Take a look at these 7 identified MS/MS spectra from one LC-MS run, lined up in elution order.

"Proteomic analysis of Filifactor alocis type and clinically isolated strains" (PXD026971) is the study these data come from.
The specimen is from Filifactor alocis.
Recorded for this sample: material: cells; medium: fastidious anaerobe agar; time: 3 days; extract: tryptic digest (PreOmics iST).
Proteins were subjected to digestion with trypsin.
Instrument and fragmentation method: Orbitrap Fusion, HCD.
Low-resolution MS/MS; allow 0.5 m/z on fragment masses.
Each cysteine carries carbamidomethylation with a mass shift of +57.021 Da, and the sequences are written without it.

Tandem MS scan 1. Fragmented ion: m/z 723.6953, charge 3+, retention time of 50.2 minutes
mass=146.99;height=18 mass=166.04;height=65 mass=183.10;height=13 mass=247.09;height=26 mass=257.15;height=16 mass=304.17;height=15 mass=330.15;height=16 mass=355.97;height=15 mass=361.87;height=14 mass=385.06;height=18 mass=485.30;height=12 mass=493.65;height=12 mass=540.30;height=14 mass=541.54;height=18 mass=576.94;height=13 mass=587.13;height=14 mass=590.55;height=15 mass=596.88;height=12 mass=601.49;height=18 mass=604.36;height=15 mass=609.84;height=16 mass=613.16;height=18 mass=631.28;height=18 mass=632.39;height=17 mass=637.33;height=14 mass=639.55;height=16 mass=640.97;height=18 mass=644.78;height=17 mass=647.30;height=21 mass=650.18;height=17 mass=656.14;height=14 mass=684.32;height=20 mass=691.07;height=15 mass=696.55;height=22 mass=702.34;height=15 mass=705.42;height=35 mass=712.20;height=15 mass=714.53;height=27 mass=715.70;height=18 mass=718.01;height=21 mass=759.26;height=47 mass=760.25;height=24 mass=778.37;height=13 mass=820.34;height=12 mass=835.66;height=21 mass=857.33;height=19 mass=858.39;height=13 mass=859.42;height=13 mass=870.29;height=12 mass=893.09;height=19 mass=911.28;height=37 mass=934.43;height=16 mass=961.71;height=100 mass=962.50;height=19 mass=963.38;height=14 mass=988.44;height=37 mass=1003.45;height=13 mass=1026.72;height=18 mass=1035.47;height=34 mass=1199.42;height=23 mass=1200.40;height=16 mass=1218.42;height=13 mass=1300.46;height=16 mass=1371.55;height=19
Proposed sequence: VM(+15.99)TVNVHVQGVTQPEEEKQ selected as M+1
P(correct): 0.99
Modifications: oxidation on M2
From protein: Alkaline shock protein (HMPREF0389_00708, D6GPT5)
Observed mass: 2168.064 Da (M+1 peak)
Peak assignments: {"y1+": 146.99, "y6+": 759.26, "y8+": 988.44, "y12+": 1371.55, "y16++": 911.28, "y17++": 961.71, "y18++": 1035.47, "b2+": 247.09, "b10++": 541.54, "b13++": 705.42, "y7-NH3+": 870.29, "y6+ M+1": 760.25}

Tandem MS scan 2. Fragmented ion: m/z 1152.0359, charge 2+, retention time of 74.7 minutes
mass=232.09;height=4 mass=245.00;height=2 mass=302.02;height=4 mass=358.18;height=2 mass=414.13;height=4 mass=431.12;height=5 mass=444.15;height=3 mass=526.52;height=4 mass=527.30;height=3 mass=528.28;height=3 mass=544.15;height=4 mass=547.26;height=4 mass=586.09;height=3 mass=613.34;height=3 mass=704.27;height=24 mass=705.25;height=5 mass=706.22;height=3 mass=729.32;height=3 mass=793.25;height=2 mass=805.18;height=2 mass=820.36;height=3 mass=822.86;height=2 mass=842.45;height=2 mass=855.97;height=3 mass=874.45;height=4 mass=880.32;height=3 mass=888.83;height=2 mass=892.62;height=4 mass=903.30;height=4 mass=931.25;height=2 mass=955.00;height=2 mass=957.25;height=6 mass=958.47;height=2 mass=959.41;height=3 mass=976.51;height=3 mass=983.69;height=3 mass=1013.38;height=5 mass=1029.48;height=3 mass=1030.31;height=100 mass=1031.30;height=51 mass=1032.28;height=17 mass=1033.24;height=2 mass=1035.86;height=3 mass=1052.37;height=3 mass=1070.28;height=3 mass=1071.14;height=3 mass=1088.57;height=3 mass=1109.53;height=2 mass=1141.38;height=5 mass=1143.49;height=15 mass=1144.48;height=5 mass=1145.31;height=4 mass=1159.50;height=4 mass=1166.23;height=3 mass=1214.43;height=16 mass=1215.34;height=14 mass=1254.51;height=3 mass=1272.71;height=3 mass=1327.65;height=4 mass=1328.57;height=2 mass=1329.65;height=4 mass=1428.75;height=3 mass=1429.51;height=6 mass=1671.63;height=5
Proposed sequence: SVDELSDGATIAIPNDPTNCGR selected as M+1
P(correct): 0.99
Modifications: only the fixed ones
From protein: Lipoprotein (HMPREF0389_01457, D6GTL9)
Observed mass: 2302.057 Da (M+1 peak)
Peak assignments: {"y2+": 232.09, "y6+": 704.27, "y9+": 1030.31, "y10+": 1143.49, "y11+": 1214.43, "y12+": 1327.65, "y13+": 1428.75, "y16+": 1671.63, "b3+": 302.02, "b4+": 431.12, "b5+": 544.15, "b9+": 874.45, "b11+": 1088.57, "b12+": 1159.50, "b13+": 1272.71, "y9-NH3+": 1013.38, "b6-H2O+": 613.34, "b10-H2O+": 957.25, "b12-H2O+": 1141.38, "b13-H2O+": 1254.51, "y6+ M+1": 705.25, "y9+ M+1": 1031.30, "y10+ M+1": 1144.48, "y11+ M+1": 1215.34, "y12+ M+1": 1328.57}

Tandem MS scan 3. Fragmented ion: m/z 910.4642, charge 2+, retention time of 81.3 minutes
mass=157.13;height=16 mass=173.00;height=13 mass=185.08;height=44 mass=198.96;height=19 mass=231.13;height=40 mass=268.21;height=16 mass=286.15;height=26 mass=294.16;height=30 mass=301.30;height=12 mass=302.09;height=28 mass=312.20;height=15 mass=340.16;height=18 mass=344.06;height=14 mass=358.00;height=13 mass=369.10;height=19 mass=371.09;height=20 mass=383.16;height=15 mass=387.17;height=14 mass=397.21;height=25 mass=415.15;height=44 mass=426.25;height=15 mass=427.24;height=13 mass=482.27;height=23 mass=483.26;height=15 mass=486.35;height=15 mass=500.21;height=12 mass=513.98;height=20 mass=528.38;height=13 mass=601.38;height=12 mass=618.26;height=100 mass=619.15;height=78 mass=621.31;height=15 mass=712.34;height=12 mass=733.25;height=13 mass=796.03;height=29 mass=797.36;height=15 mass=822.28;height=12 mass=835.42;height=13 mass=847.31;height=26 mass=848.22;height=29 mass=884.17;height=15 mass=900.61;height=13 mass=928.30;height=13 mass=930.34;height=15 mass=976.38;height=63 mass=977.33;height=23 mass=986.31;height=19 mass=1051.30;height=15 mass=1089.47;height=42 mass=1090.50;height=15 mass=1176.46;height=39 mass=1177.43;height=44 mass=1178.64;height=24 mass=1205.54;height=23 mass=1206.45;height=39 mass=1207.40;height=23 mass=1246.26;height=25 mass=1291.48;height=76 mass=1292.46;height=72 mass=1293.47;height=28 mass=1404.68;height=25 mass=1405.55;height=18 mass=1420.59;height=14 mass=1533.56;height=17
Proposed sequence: IATEIDSLENDPNLFK selected as M+1
P(correct): 0.99
Modifications: none
Observed mass: 1818.914 Da (M+1 peak)
Peak assignments: {"y2+": 294.16, "y5+": 618.26, "y6+": 733.25, "y7+": 847.31, "y8+": 976.38, "y9+": 1089.47, "y10+": 1176.46, "y11+": 1291.48, "y12+": 1404.68, "y13+": 1533.56, "b2+": 185.08, "b3+": 286.15, "b4+": 415.15, "b3-H2O+": 268.21, "b4-H2O+": 397.21, "b7-H2O+": 712.34, "a2+": 157.13, "a4+": 387.17, "a5+": 500.21, "y8+ M+1": 977.33, "y9+ M+1": 1090.50, "y11+ M+1": 1292.46, "y12+ M+1": 1405.55}

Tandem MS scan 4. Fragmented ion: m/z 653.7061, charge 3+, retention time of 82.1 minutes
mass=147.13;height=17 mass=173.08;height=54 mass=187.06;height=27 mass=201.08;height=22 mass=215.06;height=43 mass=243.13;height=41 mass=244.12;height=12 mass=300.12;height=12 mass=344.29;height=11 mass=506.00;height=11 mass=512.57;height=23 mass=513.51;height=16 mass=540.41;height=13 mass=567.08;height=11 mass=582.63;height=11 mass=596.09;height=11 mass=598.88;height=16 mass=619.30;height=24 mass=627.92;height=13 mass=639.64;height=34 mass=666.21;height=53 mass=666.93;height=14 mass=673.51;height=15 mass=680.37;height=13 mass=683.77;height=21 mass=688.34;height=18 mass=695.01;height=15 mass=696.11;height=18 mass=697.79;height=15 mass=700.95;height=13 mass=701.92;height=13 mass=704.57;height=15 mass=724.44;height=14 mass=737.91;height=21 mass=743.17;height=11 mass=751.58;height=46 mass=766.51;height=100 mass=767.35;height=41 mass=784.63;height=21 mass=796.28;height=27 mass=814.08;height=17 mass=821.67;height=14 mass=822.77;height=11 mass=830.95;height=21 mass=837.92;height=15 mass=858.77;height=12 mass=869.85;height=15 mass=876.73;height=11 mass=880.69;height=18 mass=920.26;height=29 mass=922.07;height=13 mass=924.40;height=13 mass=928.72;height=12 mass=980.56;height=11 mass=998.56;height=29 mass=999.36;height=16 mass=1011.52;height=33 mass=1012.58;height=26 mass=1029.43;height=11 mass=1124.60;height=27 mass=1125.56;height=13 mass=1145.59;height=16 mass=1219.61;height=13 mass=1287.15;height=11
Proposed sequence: IETLTYILSQTHIQAVK selected as M+1
P(correct): 0.99
Modifications: none
From protein: Probable cytosol aminopeptidase (pepA, D6GTC0)
Observed mass: 1958.096 Da (M+1 peak)
Peak assignments: {"y1+": 147.13, "y7+": 796.28, "y8+": 924.40, "y9+": 1011.52, "y10+": 1124.60, "y11++": 619.30, "y13++": 751.58, "y15++": 858.77, "b2+": 243.13, "b3+": 344.29, "b14++": 821.67, "y3-NH3+": 300.12, "a2+": 215.06, "y5-H2O+ or b5-H2O+": 540.41, "b12++ or y12++": 700.95, "y9+ M+1": 1012.58, "y10+ M+1": 1125.56}

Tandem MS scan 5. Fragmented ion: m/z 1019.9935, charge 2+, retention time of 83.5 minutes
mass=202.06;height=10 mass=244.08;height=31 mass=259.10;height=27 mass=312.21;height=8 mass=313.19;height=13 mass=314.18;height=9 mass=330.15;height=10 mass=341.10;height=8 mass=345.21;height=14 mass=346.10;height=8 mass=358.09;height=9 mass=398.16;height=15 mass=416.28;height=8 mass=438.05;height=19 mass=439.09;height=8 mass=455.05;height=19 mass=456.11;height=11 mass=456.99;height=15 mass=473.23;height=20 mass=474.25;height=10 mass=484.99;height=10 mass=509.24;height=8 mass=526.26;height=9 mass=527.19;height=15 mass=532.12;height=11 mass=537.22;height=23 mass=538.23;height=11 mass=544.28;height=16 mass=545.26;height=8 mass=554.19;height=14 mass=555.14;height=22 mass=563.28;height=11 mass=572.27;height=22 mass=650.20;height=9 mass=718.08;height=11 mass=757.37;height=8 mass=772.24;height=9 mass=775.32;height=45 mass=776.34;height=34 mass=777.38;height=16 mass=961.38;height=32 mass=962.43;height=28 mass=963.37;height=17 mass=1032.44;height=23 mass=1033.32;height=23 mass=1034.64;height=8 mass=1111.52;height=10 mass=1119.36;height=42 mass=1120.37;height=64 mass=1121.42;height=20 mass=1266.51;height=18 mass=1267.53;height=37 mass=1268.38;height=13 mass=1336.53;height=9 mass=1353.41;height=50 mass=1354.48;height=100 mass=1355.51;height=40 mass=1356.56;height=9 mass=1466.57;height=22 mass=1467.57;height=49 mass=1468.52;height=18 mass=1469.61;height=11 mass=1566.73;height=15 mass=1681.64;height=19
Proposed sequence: SNGVDVISFSAGEPDFATPK selected as M+1
P(correct): 0.99
Modifications: none
From protein: Aminotransferase (HMPREF0389_01442, D6GTK4)
Observed mass: 2037.972 Da (M+1 peak)
Peak assignments: {"y2+": 244.08, "y3+": 345.21, "y4+": 416.28, "y5+": 563.28, "y7+": 775.32, "y9+": 961.38, "y10+": 1032.44, "y11+": 1119.36, "y12+": 1266.51, "y13+": 1353.41, "y14+": 1466.57, "b2+": 202.06, "b3+": 259.10, "b4+": 358.09, "b5+": 473.23, "b6+": 572.27, "b8+": 772.24, "y4-H2O+": 398.16, "y7-H2O+": 757.37, "y13-NH3+": 1336.53, "b4-NH3+": 341.10, "b5-H2O+": 455.05, "b6-H2O+": 554.19, "b6-NH3+": 555.14, "a4+": 330.15, "a6+": 544.28}

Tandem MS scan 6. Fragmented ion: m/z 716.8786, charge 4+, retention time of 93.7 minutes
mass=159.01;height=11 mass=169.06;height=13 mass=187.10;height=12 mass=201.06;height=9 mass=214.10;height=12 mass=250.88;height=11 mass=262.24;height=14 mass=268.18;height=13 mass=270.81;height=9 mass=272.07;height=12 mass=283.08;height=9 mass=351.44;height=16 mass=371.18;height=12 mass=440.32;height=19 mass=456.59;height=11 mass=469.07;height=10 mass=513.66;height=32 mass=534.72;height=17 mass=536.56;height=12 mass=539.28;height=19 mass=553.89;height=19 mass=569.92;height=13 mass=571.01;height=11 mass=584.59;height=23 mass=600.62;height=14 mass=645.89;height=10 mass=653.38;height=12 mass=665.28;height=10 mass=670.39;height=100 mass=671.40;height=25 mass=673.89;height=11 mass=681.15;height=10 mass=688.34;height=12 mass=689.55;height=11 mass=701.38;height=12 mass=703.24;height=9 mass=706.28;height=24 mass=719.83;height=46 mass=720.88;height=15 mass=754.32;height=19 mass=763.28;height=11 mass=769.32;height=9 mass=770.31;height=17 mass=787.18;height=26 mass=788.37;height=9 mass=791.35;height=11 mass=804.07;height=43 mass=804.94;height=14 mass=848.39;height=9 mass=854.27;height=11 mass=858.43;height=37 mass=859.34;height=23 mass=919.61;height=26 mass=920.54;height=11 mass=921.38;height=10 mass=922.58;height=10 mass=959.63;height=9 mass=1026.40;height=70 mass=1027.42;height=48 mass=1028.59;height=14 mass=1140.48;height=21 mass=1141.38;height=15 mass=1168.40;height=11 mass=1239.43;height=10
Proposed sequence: RKSDVDYGFVGDVVSVNPAAVEALIDK selected as M+1
P(correct): 0.99
Modifications: none
From protein: Acetylglutamate kinase (argB, D6GTX9)
Observed mass: 2863.485 Da (M+1 peak)
Peak assignments: {"y6+": 688.34, "y7+": 787.18, "y8+": 858.43, "y10+": 1026.40, "y11+": 1140.48, "y12+": 1239.43, "b6+": 701.38, "b9++": 534.72, "b12++": 670.39, "b13++": 719.83, "b17++": 919.61, "y7-NH3+": 770.31, "b4-H2O+": 469.07, "b15-H2O++": 804.07, "y10++ or b14+++": 513.66, "y7+ M+1": 788.37, "y8+ M+1": 859.34, "y10+ M+1": 1027.42, "y11+ M+1": 1141.38}

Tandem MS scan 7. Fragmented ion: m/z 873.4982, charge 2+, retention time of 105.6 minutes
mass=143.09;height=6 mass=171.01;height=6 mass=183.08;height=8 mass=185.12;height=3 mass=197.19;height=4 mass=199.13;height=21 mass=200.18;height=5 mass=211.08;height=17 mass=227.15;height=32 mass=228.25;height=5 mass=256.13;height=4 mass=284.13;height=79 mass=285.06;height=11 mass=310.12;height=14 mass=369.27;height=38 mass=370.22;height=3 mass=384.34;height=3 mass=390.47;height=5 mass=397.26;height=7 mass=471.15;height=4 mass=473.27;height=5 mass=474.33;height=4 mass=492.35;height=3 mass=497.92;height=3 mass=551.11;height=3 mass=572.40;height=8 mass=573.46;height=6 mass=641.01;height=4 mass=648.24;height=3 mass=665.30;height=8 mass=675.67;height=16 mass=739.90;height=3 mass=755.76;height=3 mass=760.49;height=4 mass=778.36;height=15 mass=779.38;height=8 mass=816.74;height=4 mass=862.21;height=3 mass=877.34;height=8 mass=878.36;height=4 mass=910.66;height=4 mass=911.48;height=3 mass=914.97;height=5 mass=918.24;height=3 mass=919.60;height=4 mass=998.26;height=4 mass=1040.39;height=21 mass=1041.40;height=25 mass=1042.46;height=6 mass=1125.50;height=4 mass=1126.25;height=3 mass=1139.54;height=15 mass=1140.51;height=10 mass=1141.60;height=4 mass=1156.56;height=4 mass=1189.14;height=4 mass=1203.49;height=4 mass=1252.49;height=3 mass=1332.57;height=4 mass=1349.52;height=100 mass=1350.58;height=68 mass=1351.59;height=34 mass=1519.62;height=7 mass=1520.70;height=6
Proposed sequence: ILGIPLVYVLN(+0.98)CSGVK
P(correct): 0.90
Modifications: deamidation on N11
From protein: Glutaconyl-CoA decarboxylase subunit alpha (gcdA, D6GTN3)
Observed mass: 1744.982 Da
Peak assignments: {"y6+": 665.30, "y7+": 778.36, "y8+": 877.34, "y9+": 1040.39, "y10+": 1139.54, "y12+": 1349.52, "y12++": 675.67, "b2+": 227.15, "b3+": 284.13, "b4+": 397.26, "y6-NH3+": 648.24, "y12-NH3+": 1332.57, "a2+": 199.13, "a3+": 256.13, "a4+": 369.27, "y7+ M+1": 779.38, "y8+ M+1": 878.36, "y10+ M+1": 1140.51, "y12+ M+1": 1350.58}